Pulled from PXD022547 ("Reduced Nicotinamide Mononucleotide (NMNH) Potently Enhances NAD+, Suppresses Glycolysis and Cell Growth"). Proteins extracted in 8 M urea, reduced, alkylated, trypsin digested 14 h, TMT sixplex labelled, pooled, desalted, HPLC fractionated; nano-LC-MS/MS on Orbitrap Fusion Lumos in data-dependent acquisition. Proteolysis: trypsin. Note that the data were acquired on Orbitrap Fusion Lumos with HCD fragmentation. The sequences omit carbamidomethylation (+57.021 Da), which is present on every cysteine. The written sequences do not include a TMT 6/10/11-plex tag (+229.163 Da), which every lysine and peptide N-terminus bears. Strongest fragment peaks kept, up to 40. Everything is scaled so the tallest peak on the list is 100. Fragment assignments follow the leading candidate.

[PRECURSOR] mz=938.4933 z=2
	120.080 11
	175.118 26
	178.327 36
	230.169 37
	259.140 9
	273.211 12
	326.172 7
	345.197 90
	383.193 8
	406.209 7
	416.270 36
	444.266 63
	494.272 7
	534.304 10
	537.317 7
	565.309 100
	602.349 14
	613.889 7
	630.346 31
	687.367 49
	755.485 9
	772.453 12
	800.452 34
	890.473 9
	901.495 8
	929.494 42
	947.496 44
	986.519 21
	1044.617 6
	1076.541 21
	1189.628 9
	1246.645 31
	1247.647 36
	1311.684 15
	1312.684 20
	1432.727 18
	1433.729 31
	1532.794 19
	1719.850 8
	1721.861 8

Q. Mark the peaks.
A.
175.118 y1 +R
494.272 y4 +AFT
565.309 y5 +A
890.473 y8 +PID
947.496 y9 +G
1076.541 y10 +E
1189.628 y11 +I
1246.645 y12 +G
1432.727 y13 +W
345.197 b1 +D
444.266 b2 +V
630.346 b3 +W
687.367 b4 +G
800.452 b5 +I
929.494 b6 +E
986.519 b7 +G
1311.684 b10 +PID
259.140 y2-NH3
406.209 y3-NH3
416.270 a2
602.349 a3
772.453 a5
901.495 a6
326.172 internal PID
383.193 internal GPID
120.080 imm. F
230.169 tag ion
1247.647 y12 iso1
1312.684 b10 iso1
1433.729 y13 iso1

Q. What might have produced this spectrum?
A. DVWGIEGPIDAAFTR 99%

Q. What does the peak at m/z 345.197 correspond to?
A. That's b1 at m/z 345.197, in other words the first residue (D), charge 1+.

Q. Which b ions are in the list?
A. b1, b2, b3, b4, b5, b6, b7 and b10.